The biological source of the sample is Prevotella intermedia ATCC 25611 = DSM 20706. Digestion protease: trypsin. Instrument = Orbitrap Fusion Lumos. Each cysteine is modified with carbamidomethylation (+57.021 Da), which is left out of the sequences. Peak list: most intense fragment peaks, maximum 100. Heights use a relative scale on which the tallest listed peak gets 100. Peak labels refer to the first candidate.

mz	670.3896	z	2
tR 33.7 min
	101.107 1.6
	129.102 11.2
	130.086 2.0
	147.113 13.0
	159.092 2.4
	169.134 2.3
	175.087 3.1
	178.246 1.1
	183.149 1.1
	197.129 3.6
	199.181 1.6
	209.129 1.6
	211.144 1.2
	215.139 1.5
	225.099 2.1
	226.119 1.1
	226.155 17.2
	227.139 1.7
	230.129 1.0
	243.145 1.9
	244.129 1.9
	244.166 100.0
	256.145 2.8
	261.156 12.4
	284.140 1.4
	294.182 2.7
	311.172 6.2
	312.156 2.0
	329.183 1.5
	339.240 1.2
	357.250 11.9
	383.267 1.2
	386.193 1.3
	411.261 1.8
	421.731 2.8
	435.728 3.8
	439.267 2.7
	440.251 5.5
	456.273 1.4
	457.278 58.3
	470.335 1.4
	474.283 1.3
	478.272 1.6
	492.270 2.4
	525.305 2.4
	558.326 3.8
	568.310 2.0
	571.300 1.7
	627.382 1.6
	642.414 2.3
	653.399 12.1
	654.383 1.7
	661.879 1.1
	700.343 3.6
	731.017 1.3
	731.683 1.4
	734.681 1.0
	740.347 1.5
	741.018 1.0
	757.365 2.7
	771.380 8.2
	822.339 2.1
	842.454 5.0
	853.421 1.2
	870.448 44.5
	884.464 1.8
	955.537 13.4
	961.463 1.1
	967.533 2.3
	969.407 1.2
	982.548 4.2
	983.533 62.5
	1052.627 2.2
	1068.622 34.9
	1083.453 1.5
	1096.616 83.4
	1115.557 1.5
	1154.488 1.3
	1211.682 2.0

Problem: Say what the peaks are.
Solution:
147.113 y1+
244.166 y2+
357.250 y3+
470.335 y4+
456.273 b3+
571.300 b4+
700.343 b5+
771.380 b6+
386.193 b6++
870.448 b7+
435.728 b7++
983.533 b8+
492.270 b8++
1096.616 b9+
129.102 y1-H2O+
130.086 y1-NH3+
226.155 y2-H2O+
227.139 y2-NH3+
339.240 y3-H2O+
853.421 b7-NH3+
842.454 a7+
955.537 a8+
1068.622 a9+
661.879 prec-NH3++
183.149 int LP-CO
211.144 int LP
101.107 immonium K
159.092 immonium W

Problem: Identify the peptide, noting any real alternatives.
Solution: IWRDEAVILPK (0.99)

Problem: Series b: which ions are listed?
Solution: b3, b4, b5, b6, b7, b8 and b9.

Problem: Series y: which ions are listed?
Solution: y1, y2, y3 and y4.